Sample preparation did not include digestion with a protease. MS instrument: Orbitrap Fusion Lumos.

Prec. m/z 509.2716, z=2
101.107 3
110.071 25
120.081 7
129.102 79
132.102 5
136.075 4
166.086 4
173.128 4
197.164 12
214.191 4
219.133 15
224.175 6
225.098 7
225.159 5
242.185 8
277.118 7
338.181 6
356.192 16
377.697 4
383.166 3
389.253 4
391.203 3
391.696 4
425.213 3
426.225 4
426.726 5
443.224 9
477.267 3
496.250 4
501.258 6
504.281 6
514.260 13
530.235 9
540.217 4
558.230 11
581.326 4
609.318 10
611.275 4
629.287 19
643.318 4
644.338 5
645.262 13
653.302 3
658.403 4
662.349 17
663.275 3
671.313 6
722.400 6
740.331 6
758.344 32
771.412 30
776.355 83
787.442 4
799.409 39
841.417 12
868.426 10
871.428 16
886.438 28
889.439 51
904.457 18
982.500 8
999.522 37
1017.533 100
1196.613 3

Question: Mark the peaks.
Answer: y1 (132.102), y2 (219.133), y3 (356.192), y4 (443.224), y5 (514.260), y6 (629.287), y7 (776.355), y8 (889.439), b2 (242.185), b3 (389.253), b4 (504.281), b6 (662.349), b7 (799.409), b8 (886.438), y3-H2O (338.181), y4-H2O (425.213), y5-H2O (496.250), y6-H2O (611.275), y7-H2O (758.344), y8-H2O (871.428), b2-H2O (224.175), b2-NH3 (225.159), b6-H2O (644.338), b7-H2O^2 (391.203), b7-NH3^2 (391.696), b8-H2O (868.426), a1 (101.107), a2 (214.191), a7 (771.412), precursor (1017.533), int. SH (225.098), int. ASHS (383.166), imm H (110.071), imm F (120.081)

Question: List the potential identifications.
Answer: KLFDASHSL
Assignment confidence: high, 99%

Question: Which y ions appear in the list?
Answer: y1, y2, y3, y4, y5, y6, y7 and y8.